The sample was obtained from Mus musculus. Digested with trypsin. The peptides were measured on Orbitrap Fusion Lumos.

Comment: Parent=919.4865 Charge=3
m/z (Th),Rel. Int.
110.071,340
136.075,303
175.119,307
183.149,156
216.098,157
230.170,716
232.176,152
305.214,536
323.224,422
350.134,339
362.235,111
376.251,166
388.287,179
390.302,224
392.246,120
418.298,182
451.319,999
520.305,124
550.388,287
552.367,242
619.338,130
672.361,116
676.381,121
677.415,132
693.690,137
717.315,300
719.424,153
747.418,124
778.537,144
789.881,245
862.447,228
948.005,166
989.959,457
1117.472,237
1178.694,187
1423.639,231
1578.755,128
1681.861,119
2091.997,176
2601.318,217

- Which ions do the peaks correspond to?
  451.319 (y1), 552.367 (y2), 778.537 (y4), 1178.694 (y8), 948.005 (y15^2), 418.298 (b1), 676.381 (b3), 747.418 (b4), 862.447 (b5), 1578.755 (b12), 789.881 (b12^2), 989.959 (b16^2), 2091.997 (b17), 390.302 (a1), 719.424 (a4), 305.214 (tag ion)

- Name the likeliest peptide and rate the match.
  [TMTpro]-IEEAN[Deamidated]GRETTGDGEVDLLTK[TMTpro]
How sure: 0.99
Also possible: none found